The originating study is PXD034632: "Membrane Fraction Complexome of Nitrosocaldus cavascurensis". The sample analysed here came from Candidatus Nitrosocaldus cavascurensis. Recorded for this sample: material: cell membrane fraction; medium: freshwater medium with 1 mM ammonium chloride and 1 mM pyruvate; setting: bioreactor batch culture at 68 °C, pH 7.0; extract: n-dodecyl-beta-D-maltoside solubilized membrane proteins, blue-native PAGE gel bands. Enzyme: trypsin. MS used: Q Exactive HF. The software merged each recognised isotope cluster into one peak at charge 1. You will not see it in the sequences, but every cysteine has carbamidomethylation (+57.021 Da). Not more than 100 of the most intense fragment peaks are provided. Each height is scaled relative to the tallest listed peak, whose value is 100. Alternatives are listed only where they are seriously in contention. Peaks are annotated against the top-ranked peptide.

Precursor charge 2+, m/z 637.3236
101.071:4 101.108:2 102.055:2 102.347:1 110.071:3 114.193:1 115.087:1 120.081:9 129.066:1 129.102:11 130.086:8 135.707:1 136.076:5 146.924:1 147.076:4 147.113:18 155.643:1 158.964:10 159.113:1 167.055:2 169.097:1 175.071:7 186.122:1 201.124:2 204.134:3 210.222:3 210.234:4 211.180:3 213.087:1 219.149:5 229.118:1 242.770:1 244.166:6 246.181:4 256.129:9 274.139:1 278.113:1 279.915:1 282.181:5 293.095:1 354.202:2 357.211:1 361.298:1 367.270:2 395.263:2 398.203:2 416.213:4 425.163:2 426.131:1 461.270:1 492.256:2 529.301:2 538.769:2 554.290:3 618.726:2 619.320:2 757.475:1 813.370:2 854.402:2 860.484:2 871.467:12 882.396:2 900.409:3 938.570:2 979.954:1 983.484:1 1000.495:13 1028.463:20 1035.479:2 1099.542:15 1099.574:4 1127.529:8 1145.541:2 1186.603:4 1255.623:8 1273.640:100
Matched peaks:
1273.64  p
1028.46  b10
147.11  y1
1099.54  a11
1000.50  y9
129.10  y1-H2O
120.08  immonium F
256.13  b3-H2O
1127.53  b11
130.09  y1-NH3
175.07  b2
246.18  y2
1186.60  y11
101.07  immonium Q
1099.57  y10
147.08  a2
900.41  b9
813.37  b8
101.11  immonium K
882.40  b9-H2O
425.16  b4
461.27  y4
274.14  b3
357.21  y3-NH3
983.48  y9-NH3
Top hit: SSVEGFIASQVK, carrying a sodium ion in place of a proton (+21.982 Da) at an undetermined site
Reliability: 0.90
Taxon: Candidatus Nitrosocaldus
Observed mass: 1272.633 Da